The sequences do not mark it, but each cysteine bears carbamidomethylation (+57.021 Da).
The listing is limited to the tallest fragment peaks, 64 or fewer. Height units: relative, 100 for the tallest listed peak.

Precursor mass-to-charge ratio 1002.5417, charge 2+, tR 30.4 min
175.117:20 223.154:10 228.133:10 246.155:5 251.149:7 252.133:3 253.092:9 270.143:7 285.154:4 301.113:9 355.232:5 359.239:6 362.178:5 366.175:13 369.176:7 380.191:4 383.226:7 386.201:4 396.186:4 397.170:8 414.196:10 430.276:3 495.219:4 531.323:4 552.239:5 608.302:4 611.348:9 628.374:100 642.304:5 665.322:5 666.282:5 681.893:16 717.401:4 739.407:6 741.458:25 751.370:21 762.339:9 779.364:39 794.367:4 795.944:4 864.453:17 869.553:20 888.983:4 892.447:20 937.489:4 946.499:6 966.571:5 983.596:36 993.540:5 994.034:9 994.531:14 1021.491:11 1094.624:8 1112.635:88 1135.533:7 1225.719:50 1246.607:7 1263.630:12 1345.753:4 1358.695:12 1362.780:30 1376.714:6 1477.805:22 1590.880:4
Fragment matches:
y1+ 175.117
y2+ 246.155
y3+ 359.239
y4+ 430.276
y5+ 531.323
y6+ 628.374
y7+ 741.458
y8+ 869.553
y9+ 983.596
y10+ 1112.635
y11+ 1225.719
y12+ 1362.780
y12++ 681.893
y13+ 1477.805
y13++ 739.407
y14+ 1590.880
y14++ 795.944
y16++ 888.983
b2+ 228.133
b3+ 285.154
b4+ 414.196
b6+ 642.304
b7+ 779.364
b8+ 892.447
b9+ 1021.491
b10+ 1135.533
b11+ 1263.630
b12+ 1376.714
y6-NH3+ 611.348
y9-NH3+ 966.571
y10-H2O+ 1094.624
y12-NH3+ 1345.753
y17-NH3++ 937.489
b4-H2O+ 396.186
b4-NH3+ 397.170
b7-NH3+ 762.339
b11-NH3+ 1246.607
b12-H2O+ 1358.695
a4+ 386.201
a7+ 751.370
a8+ 864.453
prec-H2O++ 993.540
prec-NH3++ 994.034
int HI-CO 223.154
int HI 251.149
int PTA-H2O 252.133
int DH 253.092
int PTA 270.143
int NGE 301.113
int HIE-H2O 362.178
int IDH 366.175
int HIE 380.191
int IPTA 383.226
int EIDH 495.219
prec-NH3++ M+1 994.531
Sequence: LNGEIDHIENKIPTAIAR (prob. 99%)
Formula: C87H146N26O28 | Intensity explained: 95% | Cleavages seen: 16 of 17 | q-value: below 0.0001 | Source protein: Fused isobutyryl-CoA mutase (icmF, A5FHG1) | Position in protein: 151-168 | Species: Flavobacterium johnsoniae | Residues the ladder does not order: L1-N2

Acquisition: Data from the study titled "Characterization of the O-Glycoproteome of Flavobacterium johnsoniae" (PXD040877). The material is from Flavobacterium johnsoniae UW101. Sample details: strain: UW101; material: soluble fraction; extract: SDS-PAGE gel bands, trypsin digest. Proteolytic enzyme: trypsin. What were the spectra measured on? Orbitrap Fusion Lumos.